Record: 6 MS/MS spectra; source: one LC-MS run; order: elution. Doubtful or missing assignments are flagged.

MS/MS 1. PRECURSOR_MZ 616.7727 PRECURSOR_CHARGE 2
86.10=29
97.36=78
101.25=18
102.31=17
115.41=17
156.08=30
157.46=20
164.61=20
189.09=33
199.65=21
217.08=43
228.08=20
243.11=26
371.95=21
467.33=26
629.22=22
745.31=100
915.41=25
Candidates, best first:
* SETGIGASEASSH (prob. 90%)
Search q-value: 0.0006
Fragment assignments:
86.10 imm. L/I
156.08 y1
189.09 a2
217.08 b2
243.11 y2
745.31 y8
915.41 y10

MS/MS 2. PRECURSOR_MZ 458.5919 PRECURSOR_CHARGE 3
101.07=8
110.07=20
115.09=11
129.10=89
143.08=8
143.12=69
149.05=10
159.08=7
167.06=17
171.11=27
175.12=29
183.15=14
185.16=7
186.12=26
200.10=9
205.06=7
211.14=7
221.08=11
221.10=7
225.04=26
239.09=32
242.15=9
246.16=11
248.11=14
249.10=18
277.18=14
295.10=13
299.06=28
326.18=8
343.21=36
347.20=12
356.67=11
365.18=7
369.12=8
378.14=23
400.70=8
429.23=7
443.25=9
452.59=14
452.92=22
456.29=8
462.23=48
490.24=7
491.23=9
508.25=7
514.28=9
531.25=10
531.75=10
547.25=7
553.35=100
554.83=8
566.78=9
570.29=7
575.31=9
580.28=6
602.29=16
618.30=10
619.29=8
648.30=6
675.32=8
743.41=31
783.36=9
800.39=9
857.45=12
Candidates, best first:
* QHELQGKPLPAR (prob. 99%)
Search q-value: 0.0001
Fragment assignments:
101.07 a1
110.07 imm. H
175.12 y1
246.16 y2
248.11 b2-H2O
249.10 b2-NH3
277.18 y5++
326.18 y3-NH3
343.21 y3
378.14 b3-NH3
452.59 precursor-H2O+++
452.92 precursor-NH3+++
456.29 y4
490.24 b4-H2O
491.23 b4-NH3
508.25 b4
553.35 y5
554.83 y10++
618.30 b5-H2O
619.29 b5-NH3
675.32 b6-H2O

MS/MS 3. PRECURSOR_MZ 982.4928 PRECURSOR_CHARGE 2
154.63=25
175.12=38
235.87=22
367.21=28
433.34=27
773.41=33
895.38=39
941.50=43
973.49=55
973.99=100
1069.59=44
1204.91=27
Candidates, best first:
* ISGHGEQADKPAPSTIAER (prob. 60%)
Fragment assignments:
175.12 y1
773.41 y7
895.38 b9
941.50 y9
973.49 precursor-H2O++
973.99 precursor-NH3++
1069.59 y10

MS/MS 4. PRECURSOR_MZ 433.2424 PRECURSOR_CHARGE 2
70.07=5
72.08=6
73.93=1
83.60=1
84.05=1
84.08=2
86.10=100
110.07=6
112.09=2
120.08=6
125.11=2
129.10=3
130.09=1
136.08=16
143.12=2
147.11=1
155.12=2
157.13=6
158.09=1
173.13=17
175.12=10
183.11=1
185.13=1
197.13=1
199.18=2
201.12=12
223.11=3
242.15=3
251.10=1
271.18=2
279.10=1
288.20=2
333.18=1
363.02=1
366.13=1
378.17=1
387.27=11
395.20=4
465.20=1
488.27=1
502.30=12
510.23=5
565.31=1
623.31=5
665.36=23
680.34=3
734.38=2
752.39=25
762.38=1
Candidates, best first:
* LSYDVIR (prob. 99%)
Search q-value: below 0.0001
Fragment assignments:
72.08 imm. V
86.10 imm. L/I
112.09 imm. R-NH3
136.08 imm. Y
158.09 y1-NH3
173.13 a2
175.12 y1
183.11 b2-H2O
201.12 b2
223.11 SY-CO internal
251.10 SY internal
271.18 y2-NH3
279.10 YD internal
288.20 y2
333.18 y5++
366.13 SYD internal
378.17 YDV internal
387.27 y3
465.20 SYDV internal
502.30 y4
665.36 y5
734.38 y6-H2O
752.39 y6

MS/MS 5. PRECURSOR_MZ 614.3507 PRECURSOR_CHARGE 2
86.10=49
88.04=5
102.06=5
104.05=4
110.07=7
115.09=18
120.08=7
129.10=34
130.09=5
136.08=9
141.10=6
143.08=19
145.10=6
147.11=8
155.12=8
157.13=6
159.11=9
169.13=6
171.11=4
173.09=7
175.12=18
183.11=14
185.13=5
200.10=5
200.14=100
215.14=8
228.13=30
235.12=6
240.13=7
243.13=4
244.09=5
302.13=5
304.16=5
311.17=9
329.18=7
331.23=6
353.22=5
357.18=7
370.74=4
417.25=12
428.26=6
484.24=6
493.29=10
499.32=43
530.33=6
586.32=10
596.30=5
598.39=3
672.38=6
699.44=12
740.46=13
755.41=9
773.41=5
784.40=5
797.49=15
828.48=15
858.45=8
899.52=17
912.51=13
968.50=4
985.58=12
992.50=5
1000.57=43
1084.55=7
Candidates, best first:
* NITAETVPAALK (prob. 99%)
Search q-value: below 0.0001
Fragment assignments:
86.10 imm. L/I
102.06 imm. E
115.09 AA-CO internal
129.10 y1-H2O
130.09 y1-NH3
143.08 AA internal
145.10 TA-CO internal
147.11 y1
157.13 AL-CO internal
173.09 TA internal
185.13 AL internal
200.14 a2
215.14 IT internal
228.13 b2
240.13 PAA internal
302.13 TAE internal
311.17 b3-H2O
329.18 b3
331.23 y3
353.22 PAAL internal
499.32 y5
598.39 y6
699.44 y7
828.48 y8
899.52 y9
968.50 b10
1000.57 y10

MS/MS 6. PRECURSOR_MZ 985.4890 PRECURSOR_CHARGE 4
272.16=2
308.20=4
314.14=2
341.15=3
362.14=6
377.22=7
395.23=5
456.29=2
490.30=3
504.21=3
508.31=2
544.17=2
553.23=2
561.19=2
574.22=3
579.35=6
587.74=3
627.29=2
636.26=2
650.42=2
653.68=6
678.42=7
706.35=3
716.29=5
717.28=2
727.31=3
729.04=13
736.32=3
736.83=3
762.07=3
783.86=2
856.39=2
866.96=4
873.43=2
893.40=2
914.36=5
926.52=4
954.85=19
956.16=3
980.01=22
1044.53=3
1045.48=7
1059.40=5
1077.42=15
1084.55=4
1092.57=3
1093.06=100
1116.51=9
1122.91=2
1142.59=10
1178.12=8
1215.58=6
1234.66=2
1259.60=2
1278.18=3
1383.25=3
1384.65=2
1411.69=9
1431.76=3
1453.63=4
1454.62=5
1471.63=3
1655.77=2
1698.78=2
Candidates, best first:
* METPDPNEYPPLSLAVPEPEVRPGGQPDFSHVAIPR (prob. 90%)
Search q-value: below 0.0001
Fragment assignments:
308.20 PPL internal
314.14 TPD internal
341.15 PNE internal
362.14 b3
395.23 PPLS internal
456.29 y4
504.21 PNEY internal
508.31 PPLSL internal
553.23 PDPNE internal
574.22 b5
579.35 PPLSLA internal
653.68 y18+++
716.29 PDPNEY internal
729.04 y20+++
762.07 y21+++
866.96 y16++
914.36 b8
926.52 y8
954.85 y27+++
980.01 y18++
1044.53 y19++
1059.40 b9-H2O
1077.42 b9
1084.55 y20-NH3++
1093.06 y20++
1142.59 y21++
1178.12 y22++
1234.66 y23++
1278.18 y24++
1383.25 y26++
1431.76 y27++
1453.63 b13-H2O
1454.62 b13-NH3
1471.63 b13
1655.77 b15

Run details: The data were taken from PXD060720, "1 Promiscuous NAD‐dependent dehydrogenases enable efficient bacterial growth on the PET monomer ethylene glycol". Derived from Paracoccus denitrificans SD1. The study asks which enzymes let Paracoccus denitrificans grow on the PET monomer ethylene glycol. Label-free whole-cell proteomics compared cells grown on ethylene glycol with cells grown on glyoxylate, and also profiled laboratory-evolved strains grown on ethylene glycol. The sample: material: cells. Proteolysis was carried out with trypsin. Spectra were acquired by HCD fragmentation; the instrument was Orbitrap Exploris 480.